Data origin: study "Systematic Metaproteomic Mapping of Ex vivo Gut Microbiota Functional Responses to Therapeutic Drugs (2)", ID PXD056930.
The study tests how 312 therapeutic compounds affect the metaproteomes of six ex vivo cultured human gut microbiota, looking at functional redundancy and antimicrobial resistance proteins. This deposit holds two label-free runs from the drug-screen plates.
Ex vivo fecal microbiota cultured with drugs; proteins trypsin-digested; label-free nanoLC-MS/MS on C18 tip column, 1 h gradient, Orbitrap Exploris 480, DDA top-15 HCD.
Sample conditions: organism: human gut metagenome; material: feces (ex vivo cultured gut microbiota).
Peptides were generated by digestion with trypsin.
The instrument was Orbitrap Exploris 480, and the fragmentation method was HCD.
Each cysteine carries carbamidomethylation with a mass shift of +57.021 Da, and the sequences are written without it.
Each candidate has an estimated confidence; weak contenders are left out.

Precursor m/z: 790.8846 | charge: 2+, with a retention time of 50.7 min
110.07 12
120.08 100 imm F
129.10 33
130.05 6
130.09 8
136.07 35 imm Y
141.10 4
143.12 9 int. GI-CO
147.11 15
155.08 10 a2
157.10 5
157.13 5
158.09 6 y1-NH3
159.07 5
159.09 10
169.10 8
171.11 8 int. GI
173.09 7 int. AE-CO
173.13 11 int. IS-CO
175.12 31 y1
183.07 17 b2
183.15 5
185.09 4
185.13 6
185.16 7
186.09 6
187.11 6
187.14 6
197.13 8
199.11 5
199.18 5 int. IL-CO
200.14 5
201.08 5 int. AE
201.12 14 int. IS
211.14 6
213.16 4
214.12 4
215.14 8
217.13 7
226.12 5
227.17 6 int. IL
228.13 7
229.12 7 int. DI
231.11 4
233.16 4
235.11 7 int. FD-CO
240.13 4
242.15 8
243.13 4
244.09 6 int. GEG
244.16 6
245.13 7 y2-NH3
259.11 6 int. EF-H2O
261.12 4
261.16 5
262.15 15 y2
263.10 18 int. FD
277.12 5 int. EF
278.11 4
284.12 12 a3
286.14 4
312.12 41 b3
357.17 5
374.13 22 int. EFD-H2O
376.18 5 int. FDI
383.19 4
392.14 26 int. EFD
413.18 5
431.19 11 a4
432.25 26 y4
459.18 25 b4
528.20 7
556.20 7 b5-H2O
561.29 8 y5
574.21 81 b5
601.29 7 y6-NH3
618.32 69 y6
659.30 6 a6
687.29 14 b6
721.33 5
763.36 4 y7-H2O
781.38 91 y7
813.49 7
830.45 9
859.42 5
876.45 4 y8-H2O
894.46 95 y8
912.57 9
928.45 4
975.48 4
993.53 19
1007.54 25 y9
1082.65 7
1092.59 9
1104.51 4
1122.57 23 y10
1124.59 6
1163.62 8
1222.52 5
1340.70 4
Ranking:
1. (pyro)-QAEFDILYGEGISR	firm, 99%
Modified residues: cyclisation to pyroglutamate on the N-terminus; Molecular formula: C71H105N17O24; Calculated mass: 1579.7518 Da; Error: +1.8 ppm; Explained intensity: 71%; Observed mass: 1579.755 Da; Order not fixed by the main ion series: Q1-A2, G11-I12